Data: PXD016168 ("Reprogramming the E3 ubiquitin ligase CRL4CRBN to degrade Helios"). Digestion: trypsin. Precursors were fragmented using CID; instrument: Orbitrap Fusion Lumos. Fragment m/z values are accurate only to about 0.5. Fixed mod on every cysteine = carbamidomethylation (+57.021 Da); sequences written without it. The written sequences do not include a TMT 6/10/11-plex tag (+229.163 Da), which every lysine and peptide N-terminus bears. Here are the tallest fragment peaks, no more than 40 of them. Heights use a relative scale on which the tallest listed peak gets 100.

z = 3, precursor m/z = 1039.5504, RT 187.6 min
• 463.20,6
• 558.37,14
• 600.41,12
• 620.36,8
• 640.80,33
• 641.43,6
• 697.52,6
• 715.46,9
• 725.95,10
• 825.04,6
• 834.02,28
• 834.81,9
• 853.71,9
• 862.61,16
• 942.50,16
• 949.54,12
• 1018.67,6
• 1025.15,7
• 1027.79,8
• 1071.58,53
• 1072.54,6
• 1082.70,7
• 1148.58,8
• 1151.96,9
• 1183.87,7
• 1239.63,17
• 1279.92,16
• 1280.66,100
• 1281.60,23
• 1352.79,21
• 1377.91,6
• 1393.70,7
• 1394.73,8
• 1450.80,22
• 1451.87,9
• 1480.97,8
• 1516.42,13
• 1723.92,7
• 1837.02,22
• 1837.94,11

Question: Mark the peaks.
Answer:
* 463.20 = y(2)
* 600.41 = y(3)
* 715.46 = y(4)
* 949.54 = y(6)
* 1280.66 = y(9)
* 640.80 = y(9)^2
* 1393.70 = y(10)
* 1450.80 = y(11)
* 1279.92 = y(22)^2
* 1394.73 = y(24)^2
* 558.37 = b(3)
* 942.50 = b(7)
* 1071.58 = b(8)
* 1239.63 = b(10)
* 620.36 = b(10)^2
* 1352.79 = b(11)
* 834.02 = b(14)^2
* 1723.92 = b(15)
* 1837.02 = b(16)
* 1018.67 = y(7)-18
* 825.04 = b(14)-18^2
* 725.95 = y(11)^2 or y(18)^3
* 853.71 = b(15)-18^2 or y(22)^3
* 862.61 = b(15)^2 or y(5)
* 1072.54 = b(8)+i
* 1281.60 = y(9)+i
* 1451.87 = y(11)+i
* 1837.94 = b(16)+i

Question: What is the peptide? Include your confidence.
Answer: VTQPTGEEPALSNLGLPFSSFDHSK, 99%

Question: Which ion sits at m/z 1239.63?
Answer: For m/z 1239.63, the assignment is b(10): the first 10 residues (VTQPTGEEPA), charge 1+.

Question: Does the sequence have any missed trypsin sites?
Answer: Missed sites: 0.